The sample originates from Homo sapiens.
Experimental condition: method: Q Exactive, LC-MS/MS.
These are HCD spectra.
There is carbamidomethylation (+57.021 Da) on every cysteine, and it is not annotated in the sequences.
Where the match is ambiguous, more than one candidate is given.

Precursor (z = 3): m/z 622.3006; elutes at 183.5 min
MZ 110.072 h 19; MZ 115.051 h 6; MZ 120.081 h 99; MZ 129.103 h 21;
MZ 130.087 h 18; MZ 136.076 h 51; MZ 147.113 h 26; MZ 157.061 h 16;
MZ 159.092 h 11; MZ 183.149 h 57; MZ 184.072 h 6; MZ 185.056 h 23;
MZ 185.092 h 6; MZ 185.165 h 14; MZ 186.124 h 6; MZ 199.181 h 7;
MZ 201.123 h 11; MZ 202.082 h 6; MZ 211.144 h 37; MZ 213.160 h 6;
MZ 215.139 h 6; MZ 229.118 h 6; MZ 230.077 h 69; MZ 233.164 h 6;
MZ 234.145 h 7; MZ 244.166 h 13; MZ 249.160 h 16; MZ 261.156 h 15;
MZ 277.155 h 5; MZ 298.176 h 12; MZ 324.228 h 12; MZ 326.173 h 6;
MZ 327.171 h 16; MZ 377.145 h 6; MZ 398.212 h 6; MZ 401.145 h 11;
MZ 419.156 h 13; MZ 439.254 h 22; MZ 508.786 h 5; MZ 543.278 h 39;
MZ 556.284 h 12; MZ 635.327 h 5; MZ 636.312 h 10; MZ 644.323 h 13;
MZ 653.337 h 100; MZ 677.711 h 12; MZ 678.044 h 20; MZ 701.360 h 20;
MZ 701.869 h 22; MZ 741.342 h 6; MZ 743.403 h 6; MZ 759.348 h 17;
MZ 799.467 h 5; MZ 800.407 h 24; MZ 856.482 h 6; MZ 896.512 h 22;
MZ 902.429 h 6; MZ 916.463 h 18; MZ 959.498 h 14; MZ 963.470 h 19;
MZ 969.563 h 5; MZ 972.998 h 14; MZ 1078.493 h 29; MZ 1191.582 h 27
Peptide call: NN[Deamidated]FSPIIDYFPGTHNK [low]; N[Deamidated]NFSPIIDYFPGTHNK [low]
Protein: Cytochrome P450 2C9 (CYP2C9, P11712)
Residues: 217-232
Taxon: Homo sapiens
Neutral mass: 1863.880 Da
Identified fragments, taking the likeliest candidate: 110.072 immonium H; 120.081 immonium F; 129.103 y1-H2O; 130.087 y1-NH3; 136.076 immonium Y; 147.113 y1; 183.149 int PI-CO; 185.092 int SP; 201.123 int ID-CO; 202.082 a2; 211.144 int PI; 229.118 int ID; 230.077 b2; 261.156 y2; 298.176 int SPI; 324.228 int PII; 327.171 y6++; 377.145 b3; 398.212 y3; 439.254 int PIID; 556.284 y5; 635.327 y6-H2O; 636.312 y6-NH3; 644.323 y11-NH3++; 653.337 y6; 701.360 y12++; 800.407 y7; 902.429 b8; 963.470 y8; 1078.493 y9; 1191.582 y10